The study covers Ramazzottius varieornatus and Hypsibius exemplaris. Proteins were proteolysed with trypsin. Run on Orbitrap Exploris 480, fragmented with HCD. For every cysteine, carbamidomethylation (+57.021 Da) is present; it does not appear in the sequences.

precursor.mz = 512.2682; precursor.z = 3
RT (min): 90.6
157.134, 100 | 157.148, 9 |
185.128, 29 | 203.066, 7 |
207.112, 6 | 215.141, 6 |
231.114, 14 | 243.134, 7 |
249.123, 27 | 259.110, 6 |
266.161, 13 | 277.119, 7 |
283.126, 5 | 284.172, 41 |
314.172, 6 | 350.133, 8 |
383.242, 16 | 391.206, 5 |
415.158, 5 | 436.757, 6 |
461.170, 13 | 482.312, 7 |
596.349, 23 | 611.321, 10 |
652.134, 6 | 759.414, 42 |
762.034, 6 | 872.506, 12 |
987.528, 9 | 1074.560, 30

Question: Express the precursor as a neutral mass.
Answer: 1533.783 Da, i.e. (m/z − 1.00728) × 3.

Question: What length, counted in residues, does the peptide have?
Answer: Length: 13 residues.

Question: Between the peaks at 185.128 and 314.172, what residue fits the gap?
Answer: The residue matching the gap of 129.044 is glutamate (E), residue mass 129.043.

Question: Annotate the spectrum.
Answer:
284.172,y2 +HK
383.242,y3 +V
482.312,y4 +V
596.349,y5 +N
759.414,y6 +Y
872.506,y7 +L
436.757,y7++
987.528,y8 +D
1074.560,y9 +S
611.321,y10++ +F
185.128,b2 +AL
314.172,b3 +E
266.161,y2-H2O
157.134,a2
203.066,int. SD
215.141,int. LE-CO
243.134,int. LE
249.123,int. EF-CO
259.110,int. EF-H2O
277.119,int. EF
350.133,int. FSD

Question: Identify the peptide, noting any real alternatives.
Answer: ALEFSDLYNVVHK
Probability correct: 99%
Runners-up: none

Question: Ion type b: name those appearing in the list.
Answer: b2 and b3.